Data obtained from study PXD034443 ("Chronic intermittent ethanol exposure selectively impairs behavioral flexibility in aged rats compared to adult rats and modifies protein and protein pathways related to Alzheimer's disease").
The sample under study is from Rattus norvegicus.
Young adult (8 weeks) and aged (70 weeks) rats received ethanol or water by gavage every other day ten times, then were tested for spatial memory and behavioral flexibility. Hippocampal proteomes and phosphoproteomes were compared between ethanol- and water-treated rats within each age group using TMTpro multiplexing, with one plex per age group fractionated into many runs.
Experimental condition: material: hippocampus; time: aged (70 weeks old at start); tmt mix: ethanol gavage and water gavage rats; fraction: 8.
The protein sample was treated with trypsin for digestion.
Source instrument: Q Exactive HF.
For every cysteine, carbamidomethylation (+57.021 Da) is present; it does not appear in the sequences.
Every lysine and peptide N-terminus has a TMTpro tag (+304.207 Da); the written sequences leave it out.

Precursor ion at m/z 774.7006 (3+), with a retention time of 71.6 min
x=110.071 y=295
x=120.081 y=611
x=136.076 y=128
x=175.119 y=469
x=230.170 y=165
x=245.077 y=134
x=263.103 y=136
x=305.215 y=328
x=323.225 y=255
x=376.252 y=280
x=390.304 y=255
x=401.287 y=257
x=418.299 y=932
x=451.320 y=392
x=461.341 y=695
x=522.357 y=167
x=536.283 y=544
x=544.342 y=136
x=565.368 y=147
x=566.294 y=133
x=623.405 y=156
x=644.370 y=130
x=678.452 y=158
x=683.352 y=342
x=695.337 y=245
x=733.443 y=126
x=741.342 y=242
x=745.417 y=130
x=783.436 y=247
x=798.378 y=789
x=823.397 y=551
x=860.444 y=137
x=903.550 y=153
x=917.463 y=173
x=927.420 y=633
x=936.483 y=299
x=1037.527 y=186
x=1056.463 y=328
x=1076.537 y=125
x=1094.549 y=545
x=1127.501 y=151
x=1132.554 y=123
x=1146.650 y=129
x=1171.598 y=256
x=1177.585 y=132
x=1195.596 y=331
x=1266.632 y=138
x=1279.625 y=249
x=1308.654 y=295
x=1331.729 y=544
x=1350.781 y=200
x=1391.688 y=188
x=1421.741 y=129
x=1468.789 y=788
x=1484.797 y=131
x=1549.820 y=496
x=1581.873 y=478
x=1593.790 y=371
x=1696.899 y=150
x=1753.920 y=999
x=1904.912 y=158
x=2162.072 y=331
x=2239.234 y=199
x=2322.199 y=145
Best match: ACFDEEATGTIQEDYLR
Confidence: confident
Chemical formula: C93[13C]7H153N23[15N]2O36S; Precursor mass error: -0.3 ppm; Matched intensity: 38%; Cleavages seen: 14 of 16; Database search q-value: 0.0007; Protein: Myosin regulatory light chain 12B (Myl12b, P18666); Protein positions: 108-124; Taxon: Rattus norvegicus; Measured neutral mass: 2321.080 Da; Specificity: one end was not made by the enzyme
Ions assigned: [(120.08, "imm F"), (136.08, "imm Y"), (175.12, "y(1)"), (305.22, "tag ion"), (376.25, "b(1)"), (536.28, "b(2)"), (566.29, "y(4)"), (683.35, "b(3)"), (695.34, "y(5)"), (798.38, "b(4)"), (823.40, "y(6)"), (927.42, "b(5)"), (936.48, "y(7)"), (1037.53, "y(8)"), (1056.46, "b(6)"), (1076.54, "y(9)-H2O"), (1094.55, "y(9)"), (1127.50, "b(7)"), (1177.59, "y(10)-H2O"), (1195.60, "y(10)"), (1266.63, "y(11)")]